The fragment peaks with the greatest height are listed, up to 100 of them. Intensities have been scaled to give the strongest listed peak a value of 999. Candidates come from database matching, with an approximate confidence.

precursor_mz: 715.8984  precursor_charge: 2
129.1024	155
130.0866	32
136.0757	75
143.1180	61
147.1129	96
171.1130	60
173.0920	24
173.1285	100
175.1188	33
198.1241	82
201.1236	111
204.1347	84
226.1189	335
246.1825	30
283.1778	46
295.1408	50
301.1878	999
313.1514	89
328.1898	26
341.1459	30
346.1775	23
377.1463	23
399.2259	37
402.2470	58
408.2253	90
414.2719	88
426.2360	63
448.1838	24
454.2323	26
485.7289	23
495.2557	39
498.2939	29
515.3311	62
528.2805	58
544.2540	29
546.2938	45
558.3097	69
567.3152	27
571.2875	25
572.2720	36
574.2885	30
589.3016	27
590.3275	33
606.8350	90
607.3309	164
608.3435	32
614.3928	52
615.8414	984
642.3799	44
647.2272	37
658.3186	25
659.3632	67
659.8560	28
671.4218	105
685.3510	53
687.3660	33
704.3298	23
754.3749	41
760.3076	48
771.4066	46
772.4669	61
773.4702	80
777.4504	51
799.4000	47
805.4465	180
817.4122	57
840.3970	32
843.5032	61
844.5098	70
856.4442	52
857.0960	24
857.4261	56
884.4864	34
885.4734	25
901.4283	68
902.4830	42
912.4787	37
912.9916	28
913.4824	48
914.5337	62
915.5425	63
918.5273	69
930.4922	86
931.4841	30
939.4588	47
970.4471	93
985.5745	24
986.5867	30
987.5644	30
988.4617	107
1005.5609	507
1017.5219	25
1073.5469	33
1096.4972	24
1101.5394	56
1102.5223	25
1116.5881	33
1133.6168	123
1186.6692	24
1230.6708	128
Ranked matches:
  LSPQSIYN[Deamidated]LLPGK, highly likely
Theoretical neutral mass: 1429.7817 Da
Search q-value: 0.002
Source protein: Pregnancy zone protein (Pzp, Q61838)
Organism: Mus musculus
Observed mass: 1429.782 Da
Order taken from the database: N8-L9
Peak assignments: y1-H2O 129.10 | y1-NH3 130.09 | imm(Y) 136.08 | y1 147.11 | a2 173.13 | internal-PQ-CO 198.12 | b2 201.12 | y2 204.13 | internal-PQ 226.12 | y3-H2O 283.18 | internal-SPQ-H2O 295.14 | y3 301.19 | internal-SPQ 313.15 | b4-H2O 408.23 | y4 414.27 | b4 426.24 | b5-H2O 495.26 | y10-H2O^2 558.31 | y10^2 567.32 | internal-PQSIY 589.30 | y11-H2O^2 606.84 | y11-NH3^2 607.33 | b6-H2O 608.34 | y11^2 615.84 | y6 642.38 | y12^2 659.36 | y12^2 iso1 659.86 | internal-PQSIYN[Deamidated] 704.33 | b7-H2O 771.41 | y7 805.45 | y8 918.53 | y9 1005.56 | b9 1017.52 | y10-NH3 1116.59 | y10 1133.62 | y11 1230.67

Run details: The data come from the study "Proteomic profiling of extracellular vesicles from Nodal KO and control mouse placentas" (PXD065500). The biological source of the sample is Mus musculus. EVs from digested placenta isolated by size exclusion chromatography; proteins stacked in SDS-PAGE gel band, reduced, alkylated, trypsin digested; nanoLC EASY-Spray C18, 3 h gradient, Orbitrap Fusion, HCD. The sample: material: placental extracellular vesicles; time: embryonic day 10.5; extract: size exclusion chromatography EVs, gel band. Protein digestion was performed with trypsin. What were the spectra measured on? Orbitrap Fusion.